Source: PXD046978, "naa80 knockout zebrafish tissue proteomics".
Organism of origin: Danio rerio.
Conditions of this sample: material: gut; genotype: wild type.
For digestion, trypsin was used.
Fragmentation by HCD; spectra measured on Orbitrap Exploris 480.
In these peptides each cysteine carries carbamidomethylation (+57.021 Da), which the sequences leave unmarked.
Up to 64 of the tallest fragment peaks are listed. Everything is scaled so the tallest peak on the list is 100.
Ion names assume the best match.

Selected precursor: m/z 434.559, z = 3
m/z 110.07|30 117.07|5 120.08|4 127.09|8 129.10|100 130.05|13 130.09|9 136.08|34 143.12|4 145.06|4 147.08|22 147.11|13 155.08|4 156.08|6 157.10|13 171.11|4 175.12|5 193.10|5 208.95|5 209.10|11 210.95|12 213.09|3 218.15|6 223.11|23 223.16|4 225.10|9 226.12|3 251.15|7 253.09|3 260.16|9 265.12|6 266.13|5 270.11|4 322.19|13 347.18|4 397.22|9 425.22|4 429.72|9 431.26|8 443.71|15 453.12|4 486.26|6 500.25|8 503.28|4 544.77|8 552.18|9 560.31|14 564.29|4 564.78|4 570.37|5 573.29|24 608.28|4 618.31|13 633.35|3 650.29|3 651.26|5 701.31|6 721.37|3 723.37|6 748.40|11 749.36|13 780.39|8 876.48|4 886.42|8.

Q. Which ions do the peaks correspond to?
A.
110.07 H immonium
129.10 a2
130.05 y1-NH3
147.08 y1
157.10 b2
260.16 y2
270.11 internal GPD
397.22 y3
544.77 y9++
564.29 y10-H2O++
564.78 y10-NH3++
573.29 y10++
633.35 y5
876.48 y7

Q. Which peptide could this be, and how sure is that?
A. GVGPDKDHVHLQ
Chance of being right: 0.99
Could also be: -

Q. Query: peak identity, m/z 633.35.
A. It is y5 at m/z 633.35: the last 5 residues (HVHLQ), charge 1+.